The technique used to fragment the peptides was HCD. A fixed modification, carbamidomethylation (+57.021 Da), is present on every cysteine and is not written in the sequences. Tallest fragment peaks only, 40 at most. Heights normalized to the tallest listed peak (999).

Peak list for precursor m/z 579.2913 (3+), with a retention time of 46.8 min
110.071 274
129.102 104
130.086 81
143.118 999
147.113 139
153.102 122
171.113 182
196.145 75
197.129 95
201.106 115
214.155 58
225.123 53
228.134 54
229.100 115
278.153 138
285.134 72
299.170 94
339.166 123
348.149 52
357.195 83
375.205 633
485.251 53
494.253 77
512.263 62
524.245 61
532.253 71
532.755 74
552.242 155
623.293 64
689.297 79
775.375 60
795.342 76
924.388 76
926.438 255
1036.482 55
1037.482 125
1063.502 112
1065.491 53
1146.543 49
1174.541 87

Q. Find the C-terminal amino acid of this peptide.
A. It is lysine (K).

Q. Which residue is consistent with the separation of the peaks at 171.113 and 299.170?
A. Between the peaks lies a gap of 128.057, matching glutamine (Q), for which the residue mass is 128.059.

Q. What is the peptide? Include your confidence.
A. GLQINFHGDELHPMK (high, 99%)

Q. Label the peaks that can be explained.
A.
mz,ion
110.071,immonium H
129.102,y1-H2O
130.086,y1-NH3
143.118,a2
147.113,y1
153.102,b2-H2O
171.113,b2
201.106,internal PM-CO
228.134,internal IN
229.100,internal PM
278.153,y2
285.134,internal FH
299.170,b3
357.195,y3-H2O
375.205,y3
494.253,y4-H2O
512.263,y4
532.253,y9^2
532.755,y9^2 iso1
926.438,y8
1063.502,y9

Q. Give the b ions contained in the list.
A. b2 and b3.

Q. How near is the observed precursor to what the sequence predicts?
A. Theoretical m/z = 579.2910, thus error = +0.5 ppm.

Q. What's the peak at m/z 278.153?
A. Ion y2 is the peak at m/z 278.153: the last 2 residues (MK), charge 1+.